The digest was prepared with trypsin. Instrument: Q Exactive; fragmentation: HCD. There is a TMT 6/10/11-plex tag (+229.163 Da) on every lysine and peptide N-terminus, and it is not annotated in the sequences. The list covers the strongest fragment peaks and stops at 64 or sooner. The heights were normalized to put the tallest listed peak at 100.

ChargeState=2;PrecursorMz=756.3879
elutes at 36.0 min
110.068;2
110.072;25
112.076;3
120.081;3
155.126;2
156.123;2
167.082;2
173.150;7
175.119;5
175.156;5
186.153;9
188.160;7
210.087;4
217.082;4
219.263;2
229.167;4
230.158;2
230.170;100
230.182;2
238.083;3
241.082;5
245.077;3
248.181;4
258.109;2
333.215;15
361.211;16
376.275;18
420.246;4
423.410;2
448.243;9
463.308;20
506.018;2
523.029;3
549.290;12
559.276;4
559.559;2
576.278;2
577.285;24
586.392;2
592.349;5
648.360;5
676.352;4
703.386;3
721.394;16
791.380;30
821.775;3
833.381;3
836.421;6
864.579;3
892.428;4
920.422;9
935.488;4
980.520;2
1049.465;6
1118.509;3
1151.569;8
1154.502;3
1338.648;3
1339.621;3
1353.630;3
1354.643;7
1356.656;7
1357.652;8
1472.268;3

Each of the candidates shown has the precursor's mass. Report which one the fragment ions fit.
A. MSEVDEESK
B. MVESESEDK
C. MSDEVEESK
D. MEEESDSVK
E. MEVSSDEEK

Option A. Matched b and y fragment ions: 14 for A, 7 for B, 11 for C, 4 for D and 6 for E.

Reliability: 0.99
Annotated peaks: 217.082 [SE internal] | 230.170 [intact tag] | 245.077 [DE internal] | 333.215 [a1] | 361.211 [b1] | 376.275 [y1] | 420.246 [a2] | 448.243 [b2] | 463.308 [y2] | 549.290 [a3] | 559.276 [b3-H2O] | 577.285 [b3] | 592.349 [y3] | 648.360 [a4] | 676.352 [b4] | 703.386 [y4-H2O] | 721.394 [y4] | 791.380 [b5] | 836.421 [y5] | 892.428 [a6] | 920.422 [b6] | 935.488 [y6] | 1049.465 [b7] | 1151.569 [y8]